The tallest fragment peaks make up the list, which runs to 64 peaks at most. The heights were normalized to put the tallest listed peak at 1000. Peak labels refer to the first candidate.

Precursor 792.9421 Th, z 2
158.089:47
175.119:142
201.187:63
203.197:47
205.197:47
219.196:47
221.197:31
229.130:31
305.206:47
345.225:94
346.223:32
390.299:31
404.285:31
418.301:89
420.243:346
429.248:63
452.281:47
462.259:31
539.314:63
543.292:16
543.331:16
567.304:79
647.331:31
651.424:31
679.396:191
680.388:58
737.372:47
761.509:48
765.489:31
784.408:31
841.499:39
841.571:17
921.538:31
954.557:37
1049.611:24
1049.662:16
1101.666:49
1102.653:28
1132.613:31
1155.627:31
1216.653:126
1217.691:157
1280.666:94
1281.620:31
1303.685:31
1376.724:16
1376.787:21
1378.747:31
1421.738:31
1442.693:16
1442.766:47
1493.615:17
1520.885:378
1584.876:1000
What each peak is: 175.119 y1; 420.243 b1; 567.304 b2; 680.388 b3; 921.538 b5; 1049.611 b6; 1132.613 b7-H2O; 1280.666 b8-NH3; 539.314 a2; 1584.876 p
Potential peptides:
  [iTRAQ8plex]-DFLLQQTM[Oxidation]LR	98%
PTMs: an iTRAQ 8-plex tag on the N-terminus and oxidation on M8
Calculated mass: 1583.8648 Da
Precursor error: +3.0 ppm
Matched intensity: 44%
Bond coverage: 6 of 9
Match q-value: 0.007
Protein: Lactoylglutathione lyase (GLO1, Q04760)
Organism: Homo sapiens

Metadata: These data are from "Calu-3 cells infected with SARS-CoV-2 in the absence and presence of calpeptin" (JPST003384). Biological source: Homo sapiens. Digestion of the proteins employed trypsin. The instrument used was TripleTOF 5600.